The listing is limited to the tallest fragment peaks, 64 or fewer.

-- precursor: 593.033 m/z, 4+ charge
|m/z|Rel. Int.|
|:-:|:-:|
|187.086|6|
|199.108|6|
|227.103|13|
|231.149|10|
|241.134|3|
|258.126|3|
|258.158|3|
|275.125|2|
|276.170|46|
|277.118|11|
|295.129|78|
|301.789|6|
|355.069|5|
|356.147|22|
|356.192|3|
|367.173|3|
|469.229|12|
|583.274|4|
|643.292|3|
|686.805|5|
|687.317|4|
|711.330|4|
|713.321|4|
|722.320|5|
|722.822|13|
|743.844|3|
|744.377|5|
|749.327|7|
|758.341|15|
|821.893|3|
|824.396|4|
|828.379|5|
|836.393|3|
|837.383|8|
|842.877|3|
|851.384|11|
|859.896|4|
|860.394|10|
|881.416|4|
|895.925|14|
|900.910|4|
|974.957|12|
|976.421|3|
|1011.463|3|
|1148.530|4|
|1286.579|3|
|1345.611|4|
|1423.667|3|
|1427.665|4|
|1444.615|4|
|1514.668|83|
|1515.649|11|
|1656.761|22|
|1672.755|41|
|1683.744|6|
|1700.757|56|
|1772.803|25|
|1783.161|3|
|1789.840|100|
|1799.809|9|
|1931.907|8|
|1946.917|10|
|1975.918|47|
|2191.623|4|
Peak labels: 258.158 b2-H2O, 276.170 b2, 277.118 y2-H2O, 295.129 y2, 356.147 internal PEE, 356.192 internal LNQ, 367.173 internal HSAA, 469.229 internal PEEL, 583.274 internal PEELN, 711.330 internal PEELNQ, 851.384 b14-NH3^2+, 1423.667 b11, 1772.803 b15-NH3, 1789.840 b15, 1975.918 b16
Plausible peptides:
* FKPEELNQWNHHSAAWVFE - 0.80
* something else - 0.20
Measured neutral mass: 2368.103 Da

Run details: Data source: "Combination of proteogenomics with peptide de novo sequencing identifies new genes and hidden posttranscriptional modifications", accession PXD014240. Sample origin: Sordaria macrospora. Conditions of this sample: strain: R19027 (wild type); genotype: wild type; genome: PRJNA391581; material: mycelium; time: 7 days; medium: BMM liquid medium; method: trypsin digestion, pH 8. Proteins were subjected to digestion with trypsin.